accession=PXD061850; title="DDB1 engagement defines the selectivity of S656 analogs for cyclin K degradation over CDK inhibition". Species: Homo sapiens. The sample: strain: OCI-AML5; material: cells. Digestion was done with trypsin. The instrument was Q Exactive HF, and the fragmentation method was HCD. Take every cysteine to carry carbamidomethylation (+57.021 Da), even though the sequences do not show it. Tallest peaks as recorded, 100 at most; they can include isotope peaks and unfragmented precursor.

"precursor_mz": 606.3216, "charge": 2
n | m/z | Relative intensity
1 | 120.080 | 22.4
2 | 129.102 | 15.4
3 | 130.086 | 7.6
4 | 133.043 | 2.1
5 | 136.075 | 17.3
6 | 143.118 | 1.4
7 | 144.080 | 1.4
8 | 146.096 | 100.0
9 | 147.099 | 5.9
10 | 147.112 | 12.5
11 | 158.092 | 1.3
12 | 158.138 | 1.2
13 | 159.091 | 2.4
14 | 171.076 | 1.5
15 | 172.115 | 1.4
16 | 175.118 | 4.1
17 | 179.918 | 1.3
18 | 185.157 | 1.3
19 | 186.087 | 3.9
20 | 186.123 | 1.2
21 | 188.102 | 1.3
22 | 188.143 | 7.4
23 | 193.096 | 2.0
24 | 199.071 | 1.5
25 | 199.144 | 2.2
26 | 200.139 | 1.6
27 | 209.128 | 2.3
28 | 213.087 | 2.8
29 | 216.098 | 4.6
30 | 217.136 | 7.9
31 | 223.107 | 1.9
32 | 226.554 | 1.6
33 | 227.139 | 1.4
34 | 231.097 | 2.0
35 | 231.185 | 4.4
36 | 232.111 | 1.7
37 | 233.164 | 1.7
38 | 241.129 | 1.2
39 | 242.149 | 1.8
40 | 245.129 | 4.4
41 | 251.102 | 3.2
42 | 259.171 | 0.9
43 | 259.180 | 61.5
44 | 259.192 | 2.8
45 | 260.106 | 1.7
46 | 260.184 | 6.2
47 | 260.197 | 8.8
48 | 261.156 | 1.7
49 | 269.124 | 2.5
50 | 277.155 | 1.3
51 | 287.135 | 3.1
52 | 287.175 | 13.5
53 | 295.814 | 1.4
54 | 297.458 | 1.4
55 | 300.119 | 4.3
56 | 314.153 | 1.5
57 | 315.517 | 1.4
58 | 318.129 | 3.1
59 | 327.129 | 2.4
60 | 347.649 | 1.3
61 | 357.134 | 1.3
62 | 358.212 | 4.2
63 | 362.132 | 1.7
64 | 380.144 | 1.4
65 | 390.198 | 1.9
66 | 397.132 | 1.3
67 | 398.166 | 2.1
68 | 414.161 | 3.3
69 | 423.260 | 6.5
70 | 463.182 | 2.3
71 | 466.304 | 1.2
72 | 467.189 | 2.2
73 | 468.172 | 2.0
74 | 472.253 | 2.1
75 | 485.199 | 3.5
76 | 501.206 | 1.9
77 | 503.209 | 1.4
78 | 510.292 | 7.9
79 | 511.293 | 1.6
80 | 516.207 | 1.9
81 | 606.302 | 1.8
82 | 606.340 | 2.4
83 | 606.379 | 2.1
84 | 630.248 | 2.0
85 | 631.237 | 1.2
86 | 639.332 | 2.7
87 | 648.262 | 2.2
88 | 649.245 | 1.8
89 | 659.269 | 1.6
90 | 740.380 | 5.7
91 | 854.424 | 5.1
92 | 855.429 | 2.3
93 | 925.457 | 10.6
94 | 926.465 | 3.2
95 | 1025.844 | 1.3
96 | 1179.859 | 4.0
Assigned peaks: 120.080: imm F; 129.102: y1-H2O; 130.086: y1-NH3; 136.075: imm Y; 147.112: y1; 158.092: internal AN-CO; 186.087: internal AN; 188.102: internal NT-CO; 213.087: internal TE-H2O; 216.098: internal NT; 223.107: internal SY-CO; 231.097: internal TE; 251.102: internal SY; 259.180: a2; 260.184: a2 13C; 260.197: y2; 269.124: internal ANT-H2O; 277.155: internal YL; 287.135: internal ANT; 287.175: b2; 300.119: internal TES-H2O; 318.129: internal TES; 358.212: b3; 362.132: internal ESY-H2O; 380.144: internal ESY; 423.260: y3; 472.253: b4; 510.292: y4; 511.293: y4 13C; 639.332: y5; 740.380: y6; 854.424: y7; 855.429: y7 13C; 925.457: y8; 926.465: y8 13C
Peptide: (+26)-IFANTESYLK
ID confidence: 90%
Modified residues: an acetaldehyde adduct on the N-terminus; Precursor error: +4.3 ppm; Share of listed intensity explained: 52%; Protein match: Nuclear cap-binding protein subunit 1 (NCBP1, Q09161); Residues: 195-204; Species: Homo sapiens; Precursor neutral mass: 1210.629 Da; Residues the ladder does not order: I1-F2